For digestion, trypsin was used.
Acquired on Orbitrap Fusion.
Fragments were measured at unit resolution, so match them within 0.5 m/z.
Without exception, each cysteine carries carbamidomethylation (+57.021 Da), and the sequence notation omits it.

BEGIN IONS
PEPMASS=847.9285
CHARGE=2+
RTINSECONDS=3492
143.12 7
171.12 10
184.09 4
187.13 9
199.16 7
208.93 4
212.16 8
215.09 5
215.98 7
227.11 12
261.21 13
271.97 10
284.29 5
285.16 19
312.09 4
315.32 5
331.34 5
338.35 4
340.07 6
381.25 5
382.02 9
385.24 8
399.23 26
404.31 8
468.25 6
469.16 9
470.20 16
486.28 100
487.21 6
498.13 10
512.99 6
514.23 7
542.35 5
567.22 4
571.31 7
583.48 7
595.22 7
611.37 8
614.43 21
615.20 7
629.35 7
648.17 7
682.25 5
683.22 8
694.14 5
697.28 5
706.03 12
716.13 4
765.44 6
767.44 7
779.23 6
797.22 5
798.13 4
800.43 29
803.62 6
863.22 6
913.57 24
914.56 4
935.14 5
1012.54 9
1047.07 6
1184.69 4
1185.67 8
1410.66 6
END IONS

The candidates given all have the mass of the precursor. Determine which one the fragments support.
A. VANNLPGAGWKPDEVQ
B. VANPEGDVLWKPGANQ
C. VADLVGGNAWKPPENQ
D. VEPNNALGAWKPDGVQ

VANPEGDVLWKPGANQ, labeled B.

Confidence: firm
Peak labels: 261.21 y2 +NQ; 486.28 y5 +PGA; 614.43 y6 +K; 800.43 y7 +W; 913.57 y8 +L; 1012.54 y9 +V; 1184.69 y11 +GD; 1410.66 y13 +PE; 706.03 y13^2; 171.12 b2 +VA; 285.16 b3 +N; 382.02 b4 +P; 683.22 b7 +EGD; 468.25 y5-H2O; 469.16 y5-NH3; 765.44 b8-NH3; 143.12 a2; 487.21 y5+i; 914.56 y8+i